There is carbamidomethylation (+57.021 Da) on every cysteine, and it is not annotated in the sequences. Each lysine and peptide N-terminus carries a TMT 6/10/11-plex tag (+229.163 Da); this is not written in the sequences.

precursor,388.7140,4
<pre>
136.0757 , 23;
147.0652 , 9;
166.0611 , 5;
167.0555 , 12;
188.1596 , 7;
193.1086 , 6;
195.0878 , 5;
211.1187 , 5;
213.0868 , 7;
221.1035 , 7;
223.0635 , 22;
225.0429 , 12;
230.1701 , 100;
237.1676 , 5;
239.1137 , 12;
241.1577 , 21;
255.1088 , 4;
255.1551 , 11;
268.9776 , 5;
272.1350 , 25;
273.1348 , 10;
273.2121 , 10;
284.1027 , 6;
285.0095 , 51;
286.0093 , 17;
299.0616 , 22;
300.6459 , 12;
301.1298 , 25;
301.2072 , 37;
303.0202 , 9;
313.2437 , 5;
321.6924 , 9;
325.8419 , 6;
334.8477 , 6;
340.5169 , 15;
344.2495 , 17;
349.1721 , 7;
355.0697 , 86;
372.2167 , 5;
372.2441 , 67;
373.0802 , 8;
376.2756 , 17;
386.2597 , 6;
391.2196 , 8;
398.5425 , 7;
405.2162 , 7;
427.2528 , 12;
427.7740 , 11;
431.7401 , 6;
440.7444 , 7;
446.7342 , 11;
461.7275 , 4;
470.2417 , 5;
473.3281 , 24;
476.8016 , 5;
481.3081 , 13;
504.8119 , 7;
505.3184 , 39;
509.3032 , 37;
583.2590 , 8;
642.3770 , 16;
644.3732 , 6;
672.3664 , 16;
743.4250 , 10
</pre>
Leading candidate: AAHYHTHKE (confidence 0.90)
Error: -5.8 ppm | Matched intensity: 44% | Bonds covered: 7 of 8 | Protein match: Protein S100-A12 (S100A12, P80511) | Organism: Homo sapiens | Observed mass: 1550.827 Da | Residues whose order the peaks leave open: K8-E9
Fragment ions:
- imm. Y, 136.0757
- whole tag, 230.1701
- b3²⁺, 255.1551
- a1, 273.2121
- b1, 301.2072
- y3²⁺, 321.6924
- a2, 344.2495
- y4²⁺, 372.2167
- b2, 372.2441
- b5²⁺, 405.2162
- y5-H2O²⁺, 431.7401
- y5²⁺, 440.7444
- b6-H2O²⁺, 446.7342
- a3, 481.3081
- y2, 505.3184
- b3, 509.3032
- y3, 642.3770
- a4, 644.3732
- b4, 672.3664
- y4, 743.4250

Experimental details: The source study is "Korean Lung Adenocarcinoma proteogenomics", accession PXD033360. The sample was obtained from Homo sapiens. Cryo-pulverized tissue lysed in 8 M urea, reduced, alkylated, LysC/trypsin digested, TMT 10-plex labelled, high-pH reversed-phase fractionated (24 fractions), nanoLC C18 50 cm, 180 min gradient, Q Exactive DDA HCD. Sample conditions: material: lung tissue; clinical group: never-smoker lung adenocarcinoma without EGFR or ALK alteration; extract: tryptic peptides, high-pH reversed-phase fraction, global proteome; fraction: 15. Proteolysis was carried out with trypsin. The instrument was Q Exactive, and the fragmentation method was HCD.